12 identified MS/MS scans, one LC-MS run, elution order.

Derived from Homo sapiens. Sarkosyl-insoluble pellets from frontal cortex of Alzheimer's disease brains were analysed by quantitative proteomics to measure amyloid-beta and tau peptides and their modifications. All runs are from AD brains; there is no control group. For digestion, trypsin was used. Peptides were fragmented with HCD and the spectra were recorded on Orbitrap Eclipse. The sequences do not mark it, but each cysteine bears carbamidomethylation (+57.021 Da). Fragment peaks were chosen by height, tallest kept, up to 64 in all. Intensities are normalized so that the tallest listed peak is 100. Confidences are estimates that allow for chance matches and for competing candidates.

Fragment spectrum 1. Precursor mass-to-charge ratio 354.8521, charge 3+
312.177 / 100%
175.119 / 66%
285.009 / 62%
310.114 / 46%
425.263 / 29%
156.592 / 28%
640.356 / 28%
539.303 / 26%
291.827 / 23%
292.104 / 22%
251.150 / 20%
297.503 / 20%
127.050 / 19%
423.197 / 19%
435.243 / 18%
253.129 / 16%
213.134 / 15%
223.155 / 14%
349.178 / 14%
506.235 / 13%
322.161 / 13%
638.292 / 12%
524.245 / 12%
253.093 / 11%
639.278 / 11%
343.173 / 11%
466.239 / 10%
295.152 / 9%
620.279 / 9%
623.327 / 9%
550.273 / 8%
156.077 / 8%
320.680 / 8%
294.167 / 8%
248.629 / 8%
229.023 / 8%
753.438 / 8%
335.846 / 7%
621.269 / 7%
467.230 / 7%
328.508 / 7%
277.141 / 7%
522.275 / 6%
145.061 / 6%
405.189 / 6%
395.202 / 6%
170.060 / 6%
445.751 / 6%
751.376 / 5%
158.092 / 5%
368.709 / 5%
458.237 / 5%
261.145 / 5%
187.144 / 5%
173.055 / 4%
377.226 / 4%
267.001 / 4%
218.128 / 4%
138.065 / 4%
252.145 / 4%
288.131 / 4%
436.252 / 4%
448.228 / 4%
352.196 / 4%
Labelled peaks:
127.05 → int(GS-18)
145.06 → int(GS)
156.59 → y2(2+)
158.09 → y1-17
175.12 → y1
213.13 → y3(2+)
223.16 → int(LH-28)
251.15 → int(LH)
294.17 → y2-18
295.15 → y2-17
312.18 → y2
320.68 → y6(2+)
349.18 → prec-17(3+)
395.20 → a4
405.19 → b4-18
423.20 → b4
425.26 → y3
620.28 → b7-18
623.33 → y6-17
638.29 → b7
640.36 → y6
751.38 → b8
Peptide: HGEVGSALHR
Posterior probability: 90%
Calculated monoisotopic mass: 1061.5366 Da; Order not fixed by the main ion series: H1-V4, G5-A7

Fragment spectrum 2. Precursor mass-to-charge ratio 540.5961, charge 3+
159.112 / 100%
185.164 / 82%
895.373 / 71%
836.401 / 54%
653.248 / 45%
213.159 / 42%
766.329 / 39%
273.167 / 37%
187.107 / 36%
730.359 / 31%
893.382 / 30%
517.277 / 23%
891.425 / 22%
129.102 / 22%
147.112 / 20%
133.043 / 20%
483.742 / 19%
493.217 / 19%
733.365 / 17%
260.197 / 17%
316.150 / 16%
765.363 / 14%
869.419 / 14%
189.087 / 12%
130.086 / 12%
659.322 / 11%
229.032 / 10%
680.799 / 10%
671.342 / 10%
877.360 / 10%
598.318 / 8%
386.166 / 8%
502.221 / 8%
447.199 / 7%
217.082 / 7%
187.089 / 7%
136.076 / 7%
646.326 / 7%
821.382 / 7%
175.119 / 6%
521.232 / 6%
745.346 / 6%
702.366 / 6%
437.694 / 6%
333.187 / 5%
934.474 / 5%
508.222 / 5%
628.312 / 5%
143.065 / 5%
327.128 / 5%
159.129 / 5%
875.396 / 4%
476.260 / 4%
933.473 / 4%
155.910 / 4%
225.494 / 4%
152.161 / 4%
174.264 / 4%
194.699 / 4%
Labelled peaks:
129.10 → y1-18
130.09 → y1-17
147.11 → y1
189.09 → a2
217.08 → b2
260.20 → y2
437.69 → b7(2+)
493.22 → b8-18(2+)
502.22 → b4
680.80 → b11(2+)
702.37 → y11(2+)
745.35 → b6
Peptide: SEERDKEELEDLK
Posterior probability: 90%
Calculated monoisotopic mass: 1618.7686 Da; Order not fixed by the main ion series: S1-E2, E3-R4, D5-K6, E8-D11
Looks chimeric with: SVELCCASR (2+, m/z 541.24): y1 175.12, b2 187.11, b3 316.15, y3 333.19, y5 653.25, y6 766.33, y7 895.37

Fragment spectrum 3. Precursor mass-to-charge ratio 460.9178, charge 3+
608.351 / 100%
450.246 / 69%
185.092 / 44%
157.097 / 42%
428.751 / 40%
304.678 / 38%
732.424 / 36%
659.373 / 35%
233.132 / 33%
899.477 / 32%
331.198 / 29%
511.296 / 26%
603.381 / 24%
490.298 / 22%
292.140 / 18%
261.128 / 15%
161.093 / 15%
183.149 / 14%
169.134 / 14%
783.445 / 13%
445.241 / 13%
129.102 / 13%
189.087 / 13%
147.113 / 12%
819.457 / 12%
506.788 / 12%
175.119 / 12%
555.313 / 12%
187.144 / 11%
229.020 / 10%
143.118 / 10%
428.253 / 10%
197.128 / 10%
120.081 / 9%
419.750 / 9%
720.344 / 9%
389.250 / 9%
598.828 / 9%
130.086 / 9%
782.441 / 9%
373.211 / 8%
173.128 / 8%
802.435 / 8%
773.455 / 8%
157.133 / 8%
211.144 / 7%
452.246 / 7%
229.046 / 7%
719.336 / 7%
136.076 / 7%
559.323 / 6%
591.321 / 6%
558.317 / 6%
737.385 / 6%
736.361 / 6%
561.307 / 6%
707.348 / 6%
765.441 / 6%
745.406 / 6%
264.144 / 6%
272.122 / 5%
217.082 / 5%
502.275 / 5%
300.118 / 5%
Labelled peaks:
157.10 → a2
175.12 → y1
183.15 → int(PL-28)
185.09 → b2
211.14 → int(PL)
272.12 → b3
292.14 → int(PGH)
304.68 → y6(2+)
373.21 → y7(2+)
450.25 → y9(2+)
502.28 → int(PLPGH)
506.79 → y10(2+)
511.30 → y5
555.31 → y11(2+)
561.31 → b6-18
591.32 → y6-17
598.83 → y12(2+)
608.35 → y6
745.41 → y7
802.44 → y8
899.48 → y9
Peptide: SPSPLPGHPPAPAR
Posterior probability: 99%
Calculated monoisotopic mass: 1379.7310 Da; Order not fixed by the main ion series: S1-P2, P10-A13

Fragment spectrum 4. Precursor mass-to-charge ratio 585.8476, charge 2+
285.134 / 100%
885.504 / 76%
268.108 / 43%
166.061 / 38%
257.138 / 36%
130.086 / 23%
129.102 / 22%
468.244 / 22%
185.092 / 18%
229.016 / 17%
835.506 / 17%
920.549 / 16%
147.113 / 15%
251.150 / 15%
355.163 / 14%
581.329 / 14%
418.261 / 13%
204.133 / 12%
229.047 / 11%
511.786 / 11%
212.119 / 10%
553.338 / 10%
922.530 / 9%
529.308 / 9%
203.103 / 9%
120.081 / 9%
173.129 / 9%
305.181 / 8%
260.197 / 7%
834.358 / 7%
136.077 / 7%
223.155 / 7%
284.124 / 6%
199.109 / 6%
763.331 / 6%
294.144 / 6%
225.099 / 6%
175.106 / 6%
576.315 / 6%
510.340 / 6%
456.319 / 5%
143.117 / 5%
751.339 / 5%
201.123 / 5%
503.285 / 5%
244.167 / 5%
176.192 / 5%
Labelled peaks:
129.10 → y1-18
130.09 → y1-17
136.08 → imm(Y)
147.11 → y1
223.16 → a2
251.15 → b2
260.20 → y2
456.32 → y4
529.31 → y9(2+)
920.55 → y8
Peptide: LHSLYTPVIK
Posterior probability: 90%
Calculated monoisotopic mass: 1169.6808 Da; Order not fixed by the main ion series: S3-T6, P7-V8

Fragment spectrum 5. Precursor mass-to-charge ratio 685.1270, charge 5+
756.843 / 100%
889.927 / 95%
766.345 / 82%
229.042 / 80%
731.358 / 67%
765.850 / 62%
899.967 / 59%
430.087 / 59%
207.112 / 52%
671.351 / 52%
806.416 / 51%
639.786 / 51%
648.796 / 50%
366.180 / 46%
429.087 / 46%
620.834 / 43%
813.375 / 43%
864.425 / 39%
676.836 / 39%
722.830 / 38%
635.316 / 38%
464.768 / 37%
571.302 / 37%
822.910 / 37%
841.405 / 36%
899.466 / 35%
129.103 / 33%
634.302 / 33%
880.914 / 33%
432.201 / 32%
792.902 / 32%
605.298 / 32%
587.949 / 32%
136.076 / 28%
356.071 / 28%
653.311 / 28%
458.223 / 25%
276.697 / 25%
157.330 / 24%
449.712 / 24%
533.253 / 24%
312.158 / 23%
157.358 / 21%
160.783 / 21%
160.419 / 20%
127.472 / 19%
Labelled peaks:
207.11 → a2
366.18 → y6(2+)
432.20 → y3
449.71 → y8-17(2+)
458.22 → y8(2+)
533.25 → y4
605.30 → b12-18(2+)
634.30 → y5
648.80 → b13-18(2+)
731.36 → y6
756.84 → b15-18(2+)
765.85 → b15(2+)
766.35 → b15(2+)+i
813.38 → b16-18(2+)
841.41 → y16(2+)
880.91 → y17-18(2+)
889.93 → y17(2+)
Peptide: SFSSGLHHSLSSSESLPGSPTHSLSPSPTTPCR
Posterior probability: 90%
Calculated monoisotopic mass: 3420.6004 Da; Order not fixed by the main ion series: S1-S15, G18-S25, P26-S27, P31-R33

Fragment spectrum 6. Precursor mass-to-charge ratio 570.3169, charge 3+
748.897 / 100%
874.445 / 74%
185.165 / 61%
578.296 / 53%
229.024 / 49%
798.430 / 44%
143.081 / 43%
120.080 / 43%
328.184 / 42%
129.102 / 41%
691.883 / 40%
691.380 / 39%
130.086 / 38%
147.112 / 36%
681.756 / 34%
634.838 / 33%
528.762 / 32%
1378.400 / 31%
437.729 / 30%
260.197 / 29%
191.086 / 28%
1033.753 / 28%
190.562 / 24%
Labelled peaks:
143.08 → int(AA)
185.17 → a2
328.18 → b3
528.76 → y10(2+)
578.30 → y11(2+)
634.84 → y12(2+)
691.38 → y13(2+)
691.88 → y13(2+)+i
748.90 → y14(2+)
798.43 → y15(2+)
Peptide: IVDLLVEAAGPGQDRR
Posterior probability: 90%
Calculated monoisotopic mass: 1707.9268 Da; Order not fixed by the main ion series: E7-R16

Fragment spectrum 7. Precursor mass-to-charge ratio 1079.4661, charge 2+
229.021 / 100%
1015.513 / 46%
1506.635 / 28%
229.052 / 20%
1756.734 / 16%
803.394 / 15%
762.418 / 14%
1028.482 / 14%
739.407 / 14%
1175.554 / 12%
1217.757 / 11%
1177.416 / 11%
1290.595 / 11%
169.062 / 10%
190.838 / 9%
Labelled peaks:
1028.48 → y8
1175.55 → y9
1290.60 → y10
1506.64 → y12
1756.73 → y14
Peptide: LCQSYSEDFSENQFFTR
Posterior probability: 90%
Calculated monoisotopic mass: 2156.9109 Da; Order not fixed by the main ion series: L1-Q3, S4-Y5, S6-E7, S10-R17

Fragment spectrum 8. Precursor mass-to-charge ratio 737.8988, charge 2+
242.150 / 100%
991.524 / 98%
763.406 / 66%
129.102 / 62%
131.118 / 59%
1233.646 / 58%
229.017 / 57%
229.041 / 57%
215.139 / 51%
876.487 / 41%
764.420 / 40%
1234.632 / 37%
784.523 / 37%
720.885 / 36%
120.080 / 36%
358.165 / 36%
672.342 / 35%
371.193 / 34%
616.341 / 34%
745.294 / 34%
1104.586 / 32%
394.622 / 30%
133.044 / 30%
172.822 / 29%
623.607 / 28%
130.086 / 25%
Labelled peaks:
120.08 → imm(F)
129.10 → y1-18
130.09 → y1-17
242.15 → b2
371.19 → b3
616.34 → y5
672.34 → y11-18(2+)
763.41 → y6
876.49 → y7
991.52 → y8
1104.59 → y9
1233.65 → y10
Peptide: LQEIDIFNNQLK
Posterior probability: 99%
Calculated monoisotopic mass: 1473.7827 Da; Order not fixed by the main ion series: L1-Q2, N8-K12

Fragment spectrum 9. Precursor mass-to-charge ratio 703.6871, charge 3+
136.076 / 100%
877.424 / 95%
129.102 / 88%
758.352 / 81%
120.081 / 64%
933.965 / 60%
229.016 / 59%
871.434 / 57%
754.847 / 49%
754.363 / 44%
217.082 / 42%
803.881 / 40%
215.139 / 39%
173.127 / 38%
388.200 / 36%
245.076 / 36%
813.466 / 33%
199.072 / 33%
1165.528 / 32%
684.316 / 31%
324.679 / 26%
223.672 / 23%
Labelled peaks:
120.08 → imm(F)
215.14 → a2
754.36 → y12(2+)
803.88 → b13(2+)
877.42 → y14(2+)
933.97 → y15(2+)
1165.53 → y9
Peptide: ELIFVGREECELMLQSR
Posterior probability: 90%
Calculated monoisotopic mass: 2108.0394 Da; Order not fixed by the main ion series: E1-L2, F4-V5, G6-E8, E9-M13, L14-R17

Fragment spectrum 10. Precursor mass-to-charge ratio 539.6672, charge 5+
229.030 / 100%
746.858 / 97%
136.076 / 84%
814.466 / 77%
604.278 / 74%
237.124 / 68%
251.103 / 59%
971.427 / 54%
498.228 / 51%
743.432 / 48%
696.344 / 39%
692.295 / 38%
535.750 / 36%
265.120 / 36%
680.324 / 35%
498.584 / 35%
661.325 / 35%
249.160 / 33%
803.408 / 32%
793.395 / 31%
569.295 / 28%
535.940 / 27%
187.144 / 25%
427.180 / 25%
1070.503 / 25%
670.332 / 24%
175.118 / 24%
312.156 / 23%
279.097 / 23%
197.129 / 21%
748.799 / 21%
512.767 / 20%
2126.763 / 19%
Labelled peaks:
136.08 → imm(Y)
175.12 → y1
197.13 → int(PV)
251.10 → int(DY-28)
279.10 → int(DY)
312.16 → int(PVD)
427.18 → int(PVDD)
498.23 → b5
535.75 → y9(2+)
535.94 → y14(3+)
604.28 → y10(2+)
680.32 → b7-18
692.30 → y5
696.34 → y12(2+)
746.86 → y13(2+)
793.40 → b8-18
803.41 → y14(2+)
971.43 → y8
1070.50 → y9
Peptide: APVDDVTLDYLTALHVAAHCGHYR
Posterior probability: 90%
Calculated monoisotopic mass: 2693.3020 Da; Order not fixed by the main ion series: A1-D5, V6-Y10, A13-L14, A17-H19, C20-Y23

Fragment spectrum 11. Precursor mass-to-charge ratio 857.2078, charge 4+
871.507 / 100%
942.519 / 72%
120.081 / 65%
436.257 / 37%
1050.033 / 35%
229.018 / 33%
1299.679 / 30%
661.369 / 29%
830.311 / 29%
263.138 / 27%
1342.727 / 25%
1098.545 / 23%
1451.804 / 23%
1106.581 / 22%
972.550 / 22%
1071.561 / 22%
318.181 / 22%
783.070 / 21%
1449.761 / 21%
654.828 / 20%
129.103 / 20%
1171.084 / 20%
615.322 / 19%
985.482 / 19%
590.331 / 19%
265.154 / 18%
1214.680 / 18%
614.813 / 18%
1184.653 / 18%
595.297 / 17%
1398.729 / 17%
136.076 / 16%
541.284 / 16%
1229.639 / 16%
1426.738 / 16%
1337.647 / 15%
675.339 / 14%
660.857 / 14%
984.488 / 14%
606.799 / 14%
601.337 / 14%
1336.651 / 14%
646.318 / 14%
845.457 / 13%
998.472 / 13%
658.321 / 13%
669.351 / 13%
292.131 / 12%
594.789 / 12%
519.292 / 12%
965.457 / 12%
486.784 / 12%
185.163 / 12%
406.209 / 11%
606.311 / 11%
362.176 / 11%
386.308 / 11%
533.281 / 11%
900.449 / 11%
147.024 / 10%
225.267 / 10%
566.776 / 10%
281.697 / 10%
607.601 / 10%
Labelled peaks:
120.08 → imm(F)
129.10 → y1-18
406.21 → y3
436.26 → y8(2+)
486.78 → y9(2+)
519.29 → y4
590.33 → y5
658.32 → int(PGFENI)
661.37 → y6
871.51 → y8
972.55 → y9
984.49 → b18-17(2+)
985.48 → b9
1050.03 → b19(2+)
1098.55 → b10
1106.58 → b20(2+)
1171.08 → b21(2+)
1214.68 → y11
1398.73 → a13
1426.74 → b13
Peptide: VDNFLHTTGITLNKPGFENIELTPLAAICVK
Posterior probability: 90%
Calculated monoisotopic mass: 3424.8065 Da; Order not fixed by the main ion series: V1-G9, T11-N13, K14-N19, P24-L25, C29-K31

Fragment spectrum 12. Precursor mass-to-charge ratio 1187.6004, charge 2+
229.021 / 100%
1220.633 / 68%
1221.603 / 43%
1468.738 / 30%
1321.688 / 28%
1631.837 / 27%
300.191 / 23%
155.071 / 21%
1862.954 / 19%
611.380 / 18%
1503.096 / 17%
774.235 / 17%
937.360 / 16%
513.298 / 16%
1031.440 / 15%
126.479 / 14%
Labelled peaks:
300.19 → b3
513.30 → b6
1220.63 → y11
1321.69 → y12
1468.74 → y13
1631.84 → y14
Peptide: SVLAAATEYFTPLLSGQFSESR
Posterior probability: 90%
Calculated monoisotopic mass: 2373.1852 Da; Order not fixed by the main ion series: S1-L3, T7-E8, P12-R22